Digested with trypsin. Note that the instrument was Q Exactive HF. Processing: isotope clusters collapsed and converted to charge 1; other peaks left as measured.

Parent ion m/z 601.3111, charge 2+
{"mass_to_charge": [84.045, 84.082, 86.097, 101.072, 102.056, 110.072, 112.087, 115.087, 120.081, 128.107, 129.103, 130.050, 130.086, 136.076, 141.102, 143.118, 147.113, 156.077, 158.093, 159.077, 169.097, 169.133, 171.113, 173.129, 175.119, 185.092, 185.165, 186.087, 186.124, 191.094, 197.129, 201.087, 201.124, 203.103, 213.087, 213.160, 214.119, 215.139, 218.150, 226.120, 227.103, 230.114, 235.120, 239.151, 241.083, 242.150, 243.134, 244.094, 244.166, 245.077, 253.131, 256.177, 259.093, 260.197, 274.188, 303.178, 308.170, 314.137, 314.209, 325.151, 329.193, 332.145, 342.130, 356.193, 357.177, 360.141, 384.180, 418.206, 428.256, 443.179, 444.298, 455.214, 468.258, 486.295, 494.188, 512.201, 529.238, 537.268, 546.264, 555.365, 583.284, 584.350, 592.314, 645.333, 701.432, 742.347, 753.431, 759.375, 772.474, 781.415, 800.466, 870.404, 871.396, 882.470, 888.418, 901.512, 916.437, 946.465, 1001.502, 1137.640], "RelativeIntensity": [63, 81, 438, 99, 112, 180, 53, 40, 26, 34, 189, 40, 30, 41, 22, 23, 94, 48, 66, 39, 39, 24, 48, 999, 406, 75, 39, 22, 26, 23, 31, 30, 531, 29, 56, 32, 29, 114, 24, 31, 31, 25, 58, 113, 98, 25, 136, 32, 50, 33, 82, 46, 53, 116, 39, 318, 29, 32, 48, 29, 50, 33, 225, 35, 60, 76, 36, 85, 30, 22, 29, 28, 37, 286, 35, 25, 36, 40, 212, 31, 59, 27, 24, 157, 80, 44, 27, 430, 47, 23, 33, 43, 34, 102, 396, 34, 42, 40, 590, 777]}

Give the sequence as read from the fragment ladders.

The 2+ precursor ion, m/z 601.3111, has neutral mass 1200.608 Da.

From the C-terminus, the y series, with water plus one proton (19.018) as its origin:
y1 175.119: +156.101 = R
y? 303.178: +128.059 = a gap, perhaps Q, or A + G
y? 418.206: +115.028 = D
y? 546.264: +128.058 = Q
y? 645.333: +99.069 = V
y? 759.375: +114.042 = N
y? 888.418: +129.043 = E
y? 1001.502: +113.084 = L/I
Remainder from the last y ion to MH+: 200.11 = a gap, perhaps L/I + S, or T + V

Take a proton (1.007) as the start and read the b series from the N-terminus:
b2 201.124: +200.117 = a gap, perhaps L/I + S, or T + V
b3 314.209: +113.085 = L/I

Partial sequence: [gap 200.117]LENVQD[gap 128.059]R. Each L may be isoleucine.

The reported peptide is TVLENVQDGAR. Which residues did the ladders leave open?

- TV: calculated 200.116, observed 200.117
- GA: calculated 128.059, observed 128.059
Calculated mass 1200.610 Da; observed 1200.608 Da.

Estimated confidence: 0.99
Marked peaks:
mz,ion
84.045,E-H2O immonium
86.097,L/I immonium
101.072,Q immonium
102.056,E immonium
112.087,R-NH3 immonium
158.093,y1-NH3
173.129,a2
175.119,y1
185.165,internal VL-CO
186.124,internal NV-CO
201.124,b2
213.160,internal VL
214.119,internal NV
215.139,internal LE-CO
243.134,internal LE
244.094,internal EN
303.178,y3
314.209,b3
357.177,internal LEN
418.206,y4
529.238,y5-NH3
546.264,y5
645.333,y6
742.347,y7-NH3
759.375,y7
870.404,y8-H2O
871.396,y8-NH3
888.418,y8
1001.502,y9